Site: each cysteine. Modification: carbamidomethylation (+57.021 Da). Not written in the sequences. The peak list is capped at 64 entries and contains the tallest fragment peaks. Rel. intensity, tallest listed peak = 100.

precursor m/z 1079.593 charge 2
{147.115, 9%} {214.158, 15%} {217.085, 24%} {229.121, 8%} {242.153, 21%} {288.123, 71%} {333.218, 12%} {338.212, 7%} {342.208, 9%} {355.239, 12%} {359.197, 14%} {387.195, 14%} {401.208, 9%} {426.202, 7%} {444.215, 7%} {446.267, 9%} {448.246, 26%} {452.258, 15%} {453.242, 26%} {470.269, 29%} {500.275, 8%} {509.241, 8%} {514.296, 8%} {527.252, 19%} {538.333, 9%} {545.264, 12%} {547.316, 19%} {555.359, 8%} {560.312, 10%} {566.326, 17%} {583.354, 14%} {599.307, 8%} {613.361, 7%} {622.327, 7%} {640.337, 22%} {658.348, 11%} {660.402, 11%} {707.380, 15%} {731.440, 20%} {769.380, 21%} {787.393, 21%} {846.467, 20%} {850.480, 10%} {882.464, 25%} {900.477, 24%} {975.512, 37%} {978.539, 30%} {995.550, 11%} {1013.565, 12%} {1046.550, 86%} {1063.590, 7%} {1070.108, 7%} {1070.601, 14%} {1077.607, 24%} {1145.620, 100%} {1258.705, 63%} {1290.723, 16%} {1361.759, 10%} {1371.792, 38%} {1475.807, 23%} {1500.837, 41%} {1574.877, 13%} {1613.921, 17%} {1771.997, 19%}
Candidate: TDAVGTLELIVAEDALVDSVK, 0.99
PTMs: none | Molecular formula: C94H160N22O35 | Cleavages seen: 18 of 20 | Protein: Alanine--tRNA ligase (alaS, A0AAW9K365) | Protein positions: 466-486 | Taxon: Carnobacterium maltaromaticum | Measured neutral mass: 2157.171 Da | Order not shown by the fragments: T1-D2, S19-V20
Labelled peaks:
{147.115, 9%}(y1) {214.158, 15%}(?) {217.085, 24%}(b2) {229.121, 8%}(?) {242.153, 21%}(?) {288.123, 71%}(b3) {333.218, 12%}(y3) {338.212, 7%}(?) {342.208, 9%}(?) {355.239, 12%}(?) {359.197, 14%}(a4) {387.195, 14%}(b4) {401.208, 9%}(GTLE internal) {426.202, 7%}(b5-H2O) {444.215, 7%}(b5) {446.267, 9%}(?) {448.246, 26%}(y4) {452.258, 15%}(?) {453.242, 26%}(?) {470.269, 29%}(?) {500.275, 8%}(?) {509.241, 8%}(?) {514.296, 8%}(?) {527.252, 19%}(b6-H2O) {538.333, 9%}(?) {545.264, 12%}(b6) {547.316, 19%}(y5) {555.359, 8%}(?) {560.312, 10%}(?) {566.326, 17%}(?) {583.354, 14%}(?) {599.307, 8%}(?) {613.361, 7%}(?) {622.327, 7%}(?) {640.337, 22%}(b7-H2O) {658.348, 11%}(b7) {660.402, 11%}(y6) {707.380, 15%}(?) {731.440, 20%}(y7) {769.380, 21%}(b8-H2O) {787.393, 21%}(b8) {846.467, 20%}(y8) {850.480, 10%}(?) {882.464, 25%}(b9-H2O) {900.477, 24%}(b9) {975.512, 37%}(y9) {978.539, 30%}(?) {995.550, 11%}(b10-H2O) {1013.565, 12%}(b10) {1046.550, 86%}(y10) {1063.590, 7%}(?) {1070.108, 7%}(?) {1070.601, 14%}(?) {1077.607, 24%}(?) {1145.620, 100%}(y11) {1258.705, 63%}(y12) {1290.723, 16%}(?) {1361.759, 10%}(?) {1371.792, 38%}(y13) {1475.807, 23%}(?) {1500.837, 41%}(y14) {1574.877, 13%}(?) {1613.921, 17%}(y15) {1771.997, 19%}(y17)

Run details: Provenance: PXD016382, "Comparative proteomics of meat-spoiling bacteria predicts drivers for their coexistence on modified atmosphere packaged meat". Sample details: material: bacterial cells; medium: meat simulation medium; time: exponential growth phase. The enzyme used for digestion was trypsin. Acquired on Q Exactive HF-X with HCD.